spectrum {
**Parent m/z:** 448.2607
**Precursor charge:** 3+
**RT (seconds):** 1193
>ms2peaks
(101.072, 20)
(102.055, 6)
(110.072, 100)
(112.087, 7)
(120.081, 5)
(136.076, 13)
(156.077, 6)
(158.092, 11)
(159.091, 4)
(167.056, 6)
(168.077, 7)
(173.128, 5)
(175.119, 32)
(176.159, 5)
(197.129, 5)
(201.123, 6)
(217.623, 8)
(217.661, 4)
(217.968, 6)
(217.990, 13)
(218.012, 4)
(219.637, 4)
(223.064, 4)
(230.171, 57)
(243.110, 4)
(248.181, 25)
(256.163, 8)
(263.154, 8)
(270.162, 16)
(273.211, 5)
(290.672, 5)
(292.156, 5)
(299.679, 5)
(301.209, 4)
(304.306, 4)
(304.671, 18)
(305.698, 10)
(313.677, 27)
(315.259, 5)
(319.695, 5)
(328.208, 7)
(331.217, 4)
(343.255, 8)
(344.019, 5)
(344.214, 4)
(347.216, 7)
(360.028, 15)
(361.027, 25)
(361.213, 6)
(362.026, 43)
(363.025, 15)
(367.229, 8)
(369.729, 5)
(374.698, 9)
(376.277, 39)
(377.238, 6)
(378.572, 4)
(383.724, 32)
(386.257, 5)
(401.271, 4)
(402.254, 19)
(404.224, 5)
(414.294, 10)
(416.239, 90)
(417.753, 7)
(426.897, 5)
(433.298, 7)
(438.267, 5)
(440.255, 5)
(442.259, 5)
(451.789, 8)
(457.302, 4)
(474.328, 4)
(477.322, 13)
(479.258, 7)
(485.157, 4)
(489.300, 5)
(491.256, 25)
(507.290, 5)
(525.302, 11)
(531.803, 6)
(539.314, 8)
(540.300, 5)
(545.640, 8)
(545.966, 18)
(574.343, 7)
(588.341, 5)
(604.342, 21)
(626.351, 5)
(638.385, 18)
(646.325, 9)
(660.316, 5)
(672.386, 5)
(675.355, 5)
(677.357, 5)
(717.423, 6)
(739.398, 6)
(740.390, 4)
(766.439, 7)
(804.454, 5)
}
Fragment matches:
175.119 → y1 +R
404.224 → y4 +AGT
491.256 → y5 +S
604.342 → y6 +L
717.423 → y7 +L
804.454 → y8 +S
331.217 → b1 +[TMT6plex]-T
402.254 → b2 +A
539.314 → b3 +H
270.162 → b3^2
626.351 → b4 +S
313.677 → b4^2
158.092 → y1-NH3
304.671 → b4-H2O^2
361.213 → b5-H2O^2
417.753 → b6-H2O^2
525.302 → b9-H2O^2
442.259 → p-H2O^3
110.072 → imm. H
112.087 → imm. R-NH3
230.171 → tag ion
Possible identities:
1. [TMT6plex]-TAHSLLSAGTR	very high
Elemental formula: C54[13C]4H100N17[15N]O18 | Precursor error: +2.6 ppm | Explained intensity: 35% | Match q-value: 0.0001

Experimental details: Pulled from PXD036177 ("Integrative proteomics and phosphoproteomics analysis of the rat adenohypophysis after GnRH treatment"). The sample under study is from Rattus norvegicus. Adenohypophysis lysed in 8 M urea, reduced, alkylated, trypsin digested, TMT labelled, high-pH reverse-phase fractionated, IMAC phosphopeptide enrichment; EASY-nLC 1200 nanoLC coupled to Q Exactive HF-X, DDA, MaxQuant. Digestion: trypsin. Ion dissociation was performed by HCD.